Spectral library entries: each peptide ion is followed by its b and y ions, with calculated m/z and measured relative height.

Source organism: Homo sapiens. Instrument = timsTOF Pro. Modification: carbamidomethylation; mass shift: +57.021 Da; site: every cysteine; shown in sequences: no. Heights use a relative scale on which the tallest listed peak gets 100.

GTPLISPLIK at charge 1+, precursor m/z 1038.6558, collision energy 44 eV
m/z 369.2133 I 77 "b4"
m/z 373.2809 I 13 "y3"
m/z 470.3337 I 100 "y4"
m/z 482.2973 I 47 "b5"
m/z 557.3657 I 77 "y5"
m/z 569.3293 I 72 "b6"
m/z 666.3821 I 41 "b7"
m/z 670.4498 I 27 "y6"
m/z 779.4662 I 34 "b8"
m/z 880.5866 I 59 "y8"
m/z 892.5502 I 93 "b9"

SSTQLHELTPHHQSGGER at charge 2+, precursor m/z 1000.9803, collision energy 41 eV
m/z 505.2365 I 46 "y5"
m/z 633.2951 I 100 "y6"
m/z 654.3206 I 75 "b6"
m/z 783.3632 I 41 "b7"
m/z 997.4949 I 20 "b9"
m/z 1004.4656 I 56 "y9"
m/z 1105.5133 I 95 "y10"

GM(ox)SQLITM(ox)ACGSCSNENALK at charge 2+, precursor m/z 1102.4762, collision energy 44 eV
m/z 420.1548 I 55 "b4"
m/z 445.2769 I 52 "y4"
m/z 533.2388 I 76 "b5"
m/z 574.3195 I 30 "y5"
m/z 646.3229 I 100 "b6"
m/z 688.3624 I 55 "y6"
m/z 747.3705 I 74 "b7"
m/z 775.3945 I 29 "y7"
m/z 894.4059 I 59 "b8"
m/z 935.4251 I 30 "y8"
m/z 965.4431 I 23 "b9"
m/z 1079.4786 I 62 "y10"
m/z 1457.5818 I 30 "y13"
m/z 1558.6294 I 44 "y14"

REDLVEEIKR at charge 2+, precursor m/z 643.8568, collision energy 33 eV
m/z 286.1510 I 97 "b2"
m/z 303.2139 I 100 "y2"
m/z 401.1779 I 91 "b3"
m/z 416.2980 I 62 "y3"
m/z 514.2620 I 60 "b4"
m/z 545.3406 I 99 "y4"
m/z 613.3304 I 47 "b5"
m/z 674.3832 I 76 "y5"
m/z 742.3730 I 31 "b6"
m/z 773.4516 I 82 "y6"
m/z 871.4156 I 88 "b7"
m/z 886.5356 I 47 "y7"
m/z 984.4996 I 88 "b8"
m/z 1001.5626 I 79 "y8"
m/z 1112.5946 I 66 "b9"

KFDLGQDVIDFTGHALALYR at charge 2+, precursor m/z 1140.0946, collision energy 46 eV
m/z 451.2664 I 75 "y3"
m/z 504.2816 I 76 "b4"
m/z 522.3035 I 29 "y4"
m/z 561.3031 I 46 "b5"
m/z 635.3875 I 68 "y5"
m/z 689.3617 I 57 "b6"
m/z 706.4246 I 99 "y6"
m/z 804.3887 I 30 "b7"
m/z 900.5050 I 17 "y8"
m/z 903.4570 I 28 "b8"
m/z 1001.5527 I 47 "y9"
m/z 1016.5411 I 53 "b9"
m/z 1131.5681 I 68 "b10"
m/z 1148.6211 I 100 "y10"
m/z 1263.6481 I 51 "y11"
m/z 1475.8005 I 14 "y13"

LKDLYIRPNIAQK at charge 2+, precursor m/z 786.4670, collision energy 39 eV
m/z 242.1863 I 78 "b2"
m/z 275.1714 I 40 "y2"
m/z 346.2085 I 71 "y3"
m/z 357.2133 I 100 "b3"
m/z 459.2926 I 42 "y4"
m/z 470.2973 I 66 "b4"
m/z 633.3607 I 47 "b5"
m/z 670.3882 I 100 "y6"
m/z 746.4447 I 64 "b6"
m/z 826.4894 I 66 "y7"
m/z 902.5458 I 52 "b7"
m/z 939.5734 I 41 "y8"
m/z 1102.6367 I 41 "y9"
m/z 1215.7208 I 27 "y10"
m/z 1226.7256 I 49 "b10"
m/z 1297.7627 I 38 "b11"
m/z 1330.7478 I 29 "y11"

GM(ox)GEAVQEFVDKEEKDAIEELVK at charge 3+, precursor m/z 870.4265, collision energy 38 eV
m/z 262.0856 I 50 "b3"
m/z 359.2653 I 38 "y3"
m/z 391.1282 I 72 "b4"
m/z 462.1653 I 71 "b5"
m/z 488.3079 I 48 "y4"
m/z 522.8004 I 50 "y9++"
m/z 561.2337 I 53 "b6"
m/z 587.3217 I 58 "y10++"
m/z 617.3505 I 56 "y5"
m/z 651.8430 I 72 "y11++"
m/z 689.2923 I 50 "b7"
m/z 715.8905 I 77 "y12++"
m/z 773.4039 I 100 "y13++"
m/z 801.4716 I 67 "y7"
m/z 818.3349 I 55 "b8"
m/z 822.9382 I 44 "y14++"
m/z 896.4724 I 61 "y15++"
m/z 916.4986 I 29 "y8"
m/z 940.4225 I 56 "b17++"
m/z 960.9937 I 54 "y16++"
m/z 1025.0229 I 66 "y17++"
m/z 1064.4717 I 37 "b10"
m/z 1074.5571 I 78 "y18++"
m/z 1110.0757 I 69 "y19++"
m/z 1173.6361 I 37 "y10"
m/z 1174.5970 I 58 "y20++"
m/z 1182.5492 I 51 "b21++"
m/z 1203.1078 I 69 "y21++"
m/z 1232.0834 I 28 "b22++"

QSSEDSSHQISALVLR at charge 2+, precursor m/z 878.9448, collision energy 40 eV
m/z 387.2714 I 80 "y3"
m/z 432.1725 I 45 "b4"
m/z 500.3555 I 95 "y4"
m/z 547.1995 I 71 "b5"
m/z 658.4246 I 45 "y6"
m/z 721.2635 I 37 "b7"
m/z 771.5087 I 15 "y7"
m/z 858.3224 I 100 "b8"
m/z 899.5673 I 71 "y8"
m/z 986.3810 I 69 "b9"
m/z 1036.6262 I 37 "y9"
m/z 1099.4651 I 35 "b10"

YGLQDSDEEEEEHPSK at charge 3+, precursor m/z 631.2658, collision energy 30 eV
m/z 221.0921 I 33 "b2"
m/z 331.1976 I 58 "y3"
m/z 428.1958 I 36 "y7++"
m/z 462.2347 I 15 "b4"
m/z 468.2565 I 50 "y4"
m/z 577.2617 I 17 "b5"
m/z 597.2991 I 31 "y5"
m/z 614.7518 I 35 "y10++"
m/z 658.2679 I 35 "y11++"
m/z 715.7813 I 51 "y12++"
m/z 726.3417 I 36 "y6"
m/z 779.8106 I 57 "y13++"
m/z 836.3527 I 47 "y14++"
m/z 855.3843 I 31 "y7"
m/z 864.8634 I 100 "y15++"
m/z 908.3632 I 31 "b8"
m/z 984.4269 I 43 "y8"
m/z 1037.4058 I 34 "b9"
m/z 1113.4695 I 14 "y9"
m/z 1228.4965 I 32 "y10"
m/z 1315.5284 I 14 "y11"

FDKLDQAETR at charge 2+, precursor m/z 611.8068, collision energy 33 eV
m/z 263.1026 I 21 "b2"
m/z 276.1666 I 37 "y2"
m/z 391.1976 I 63 "b3"
m/z 405.2092 I 31 "y3"
m/z 476.2463 I 45 "y4"
m/z 504.2816 I 87 "b4"
m/z 604.3049 I 100 "y5"
m/z 619.3086 I 35 "b5"
m/z 719.3318 I 83 "y6"
m/z 747.3672 I 23 "b6"
m/z 818.4043 I 9 "b7"
m/z 832.4159 I 96 "y7"
m/z 947.4469 I 50 "b8"
m/z 960.5109 I 65 "y8"
m/z 1048.4945 I 39 "b9"
m/z 1075.5378 I 62 "y9"

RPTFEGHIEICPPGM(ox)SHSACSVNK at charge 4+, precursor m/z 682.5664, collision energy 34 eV
m/z 254.1611 I 45 "b2"
m/z 261.1557 I 30 "y2"
m/z 355.2088 I 19 "b3"
m/z 413.2037 I 100 "b7++"
m/z 447.2562 I 24 "y4"
m/z 451.7111 I 19 "y8++"
m/z 469.7458 I 24 "b8++"
m/z 495.2271 I 30 "y9++"
m/z 502.2773 I 16 "b4"
m/z 534.2671 I 70 "b9++"
m/z 590.8091 I 26 "b10++"
m/z 597.2555 I 15 "y11++"
m/z 607.2868 I 22 "y5"
m/z 631.3198 I 15 "b5"
m/z 645.7819 I 4 "y12++"
m/z 670.8244 I 28 "b11++"
m/z 678.3239 I 39 "y6"
m/z 688.3413 I 37 "b6"
m/z 694.3083 I 60 "y13++"
m/z 765.3560 I 15 "y7"
m/z 774.3236 I 24 "y14++"
m/z 796.3879 I 24 "b14++"
m/z 825.4002 I 33 "b7"
m/z 830.8657 I 14 "y15++"
m/z 869.9056 I 9 "b15++"
m/z 895.3870 I 8 "y16++"
m/z 902.4149 I 16 "y8"
m/z 913.4216 I 27 "b16++"
m/z 938.4843 I 15 "b8"
m/z 951.9290 I 26 "y17++"
m/z 989.4469 I 8 "y9"
m/z 1020.4584 I 8 "y18++"
m/z 1025.4672 I 28 "b18++"
m/z 1136.4823 I 5 "y10"
m/z 1141.0010 I 14 "b20++"
m/z 1180.6110 I 20 "b10"
m/z 1290.5565 I 4 "y12"
m/z 1340.6416 I 21 "b11"
m/z 1387.6093 I 15 "y13"